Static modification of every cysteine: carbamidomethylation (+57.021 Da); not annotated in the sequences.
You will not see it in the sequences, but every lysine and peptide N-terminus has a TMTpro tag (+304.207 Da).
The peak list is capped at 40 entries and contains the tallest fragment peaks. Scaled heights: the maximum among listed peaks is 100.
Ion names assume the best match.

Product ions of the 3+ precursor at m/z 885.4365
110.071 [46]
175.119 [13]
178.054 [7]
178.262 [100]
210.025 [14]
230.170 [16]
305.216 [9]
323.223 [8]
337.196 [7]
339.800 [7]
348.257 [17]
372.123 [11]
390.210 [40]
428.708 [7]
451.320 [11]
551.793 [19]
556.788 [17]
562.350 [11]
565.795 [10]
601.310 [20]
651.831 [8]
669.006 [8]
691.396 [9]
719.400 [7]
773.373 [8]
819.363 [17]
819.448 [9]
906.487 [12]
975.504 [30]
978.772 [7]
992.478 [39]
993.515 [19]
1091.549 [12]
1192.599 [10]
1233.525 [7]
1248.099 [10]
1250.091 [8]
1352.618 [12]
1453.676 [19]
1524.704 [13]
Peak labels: 175.12 y1 +R, 390.21 y4 +AGS, 992.48 y9, 1091.55 y10 +V, 1192.60 y11 +T, 1352.62 y12 +C, 1453.68 y13 +T, 1524.70 y14 +A, 562.35 b3 +VAS, 691.40 b4 +E, 819.45 b5 +Q, 906.49 b6 +S, 993.52 b7 +S, 565.80 b8++ +H, 601.31 b9++ +A, 651.83 b10++ +T, 819.36 y7-NH3, 975.50 b7-H2O, 556.79 b8-H2O++, 773.37 b12-H2O++, 110.07 imm H, 305.22 intact tag
Best hit: VASEQSSHATCTVGVW(diox)IDAGSR, 85%
Calculated monoisotopic mass: 2653.2727 Da | Precursor mass error: +5.6 ppm | Matched intensity: 58% | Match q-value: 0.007 | Protein: Cytochrome b-c1 complex subunit 1, mitochondrial (Uqcrc1, Q9CZ13)

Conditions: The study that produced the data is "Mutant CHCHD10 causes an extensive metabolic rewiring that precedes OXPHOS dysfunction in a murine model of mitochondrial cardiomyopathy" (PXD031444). Sampled organism(s): Mus musculus. Sample conditions: material: heart. Cleavage enzyme: trypsin. Run on Orbitrap Fusion Lumos, fragmented with HCD.